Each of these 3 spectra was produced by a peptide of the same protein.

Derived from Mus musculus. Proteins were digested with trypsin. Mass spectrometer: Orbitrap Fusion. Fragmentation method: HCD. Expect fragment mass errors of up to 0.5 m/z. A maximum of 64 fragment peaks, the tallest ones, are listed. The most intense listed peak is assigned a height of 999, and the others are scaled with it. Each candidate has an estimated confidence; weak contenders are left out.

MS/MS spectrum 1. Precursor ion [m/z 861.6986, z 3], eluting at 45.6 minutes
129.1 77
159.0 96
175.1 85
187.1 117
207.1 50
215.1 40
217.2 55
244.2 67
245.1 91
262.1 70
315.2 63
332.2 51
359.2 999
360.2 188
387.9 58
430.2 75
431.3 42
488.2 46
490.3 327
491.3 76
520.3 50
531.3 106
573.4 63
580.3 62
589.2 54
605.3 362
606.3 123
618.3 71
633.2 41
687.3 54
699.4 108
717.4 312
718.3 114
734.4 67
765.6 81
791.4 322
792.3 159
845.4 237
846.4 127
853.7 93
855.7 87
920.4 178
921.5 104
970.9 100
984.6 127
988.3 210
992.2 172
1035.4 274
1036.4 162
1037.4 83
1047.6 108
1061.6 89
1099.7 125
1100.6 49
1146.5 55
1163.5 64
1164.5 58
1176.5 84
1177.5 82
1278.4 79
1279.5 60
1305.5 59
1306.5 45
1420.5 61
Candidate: KSVDTSVQTDDEDQDEWDMPSR
Confidence: high
Explained peaks:
ion	m/z
y3+	359.2
y5+	605.3
y4+	490.3
y6+	791.4
b7+	717.4
y8+	1035.4
b8+	845.4
y3+ 13C	360.2
y7+	920.4
y8+ 13C	1036.4
y6+ 13C	792.3
b8+ 13C	846.4
y5+ 13C	606.3
b7+ 13C	718.3
b18++	1047.6
b7-H2O+	699.4
b5+	531.3
y7+ 13C	921.5
Imm-W	159.0
y2-NH3+	245.1
b10+	1061.6
precursor-H2O+++	855.7
y1+	175.1
b11+	1176.5
y10+	1278.4
y4+ 13C	491.3
b4+	430.2
b6+	618.3
y2+	262.1
y2-H2O+	244.2
y9+	1163.5
b3+	315.2
b13+	1420.5
y10+ 13C	1279.5
b12+	1305.5
y9+ 13C	1164.5
y9-NH3+	1146.5
b12+ 13C	1306.5

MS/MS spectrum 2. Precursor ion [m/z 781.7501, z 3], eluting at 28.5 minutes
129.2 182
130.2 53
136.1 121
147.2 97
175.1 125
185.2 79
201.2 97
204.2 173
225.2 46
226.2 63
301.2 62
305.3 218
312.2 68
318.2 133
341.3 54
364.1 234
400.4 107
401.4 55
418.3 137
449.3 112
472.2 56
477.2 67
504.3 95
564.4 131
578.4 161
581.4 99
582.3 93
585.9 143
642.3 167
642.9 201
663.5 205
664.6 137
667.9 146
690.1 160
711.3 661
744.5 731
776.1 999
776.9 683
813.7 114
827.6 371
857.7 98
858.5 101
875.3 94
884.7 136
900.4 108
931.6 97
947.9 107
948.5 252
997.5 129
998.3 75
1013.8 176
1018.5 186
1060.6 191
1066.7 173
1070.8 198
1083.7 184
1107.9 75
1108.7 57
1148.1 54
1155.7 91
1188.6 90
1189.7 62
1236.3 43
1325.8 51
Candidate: LVHSRPLSQHQEQILQMNGK
Confidence: high
Explained peaks:
ion	m/z
precursor-H2O+++	776.1
y19+++	744.5
y18+++	711.3
y14++ or b14++	827.6
y11++	663.5
b18++	1070.8
y9+	1060.6
b9+	1018.5
b17++	1013.8
y2+	204.2
b11++	642.3
b10++	578.4
y6+ or b6+	690.1
y10-H2O++	585.9
y3+	318.2
y17++	997.5
y4+	449.3
b16++	947.9
y1+	147.2
y8+	931.6
b10+	1155.7
y10+	1188.6
a2+	185.2
y3-NH3+	301.2
y10+ 13C	1189.7
y11+	1325.8
y4++	225.2

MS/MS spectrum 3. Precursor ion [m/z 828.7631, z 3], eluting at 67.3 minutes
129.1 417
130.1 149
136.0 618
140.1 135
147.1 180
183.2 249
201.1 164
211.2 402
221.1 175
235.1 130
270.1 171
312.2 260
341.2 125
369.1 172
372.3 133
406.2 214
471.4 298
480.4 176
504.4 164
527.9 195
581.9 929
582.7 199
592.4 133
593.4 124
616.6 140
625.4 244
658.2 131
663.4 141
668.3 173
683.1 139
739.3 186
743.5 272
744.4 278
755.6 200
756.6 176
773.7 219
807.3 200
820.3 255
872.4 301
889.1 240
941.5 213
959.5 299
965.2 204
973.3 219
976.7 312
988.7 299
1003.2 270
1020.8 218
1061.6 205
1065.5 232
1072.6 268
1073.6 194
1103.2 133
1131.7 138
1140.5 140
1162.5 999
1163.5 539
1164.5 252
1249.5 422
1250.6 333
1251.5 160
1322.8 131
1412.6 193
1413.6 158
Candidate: VYKLPTAVSLYSPTDEQSVMQK
Confidence: high
Explained peaks:
ion	m/z
y10+	1162.5
y10++	581.9
Imm-Y	136.0
y10+ 13C	1163.5
y11+	1249.5
y1-H2O+	129.1
y11+ 13C	1250.6
b8+	872.4
b9+	959.5
b10+	1072.6
y11++	625.4
y9+	1065.5
y3+	406.2
b9-H2O+	941.5
y14++	807.3
b10+ 13C	1073.6
y12+	1412.6
y1+	147.1
b9++	480.4
b4+	504.4
y12+ 13C	1413.6
y5+	592.4
b12+	1322.8
a2+	235.1

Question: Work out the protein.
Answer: Protein piccolo (Pclo, Q9QYX7).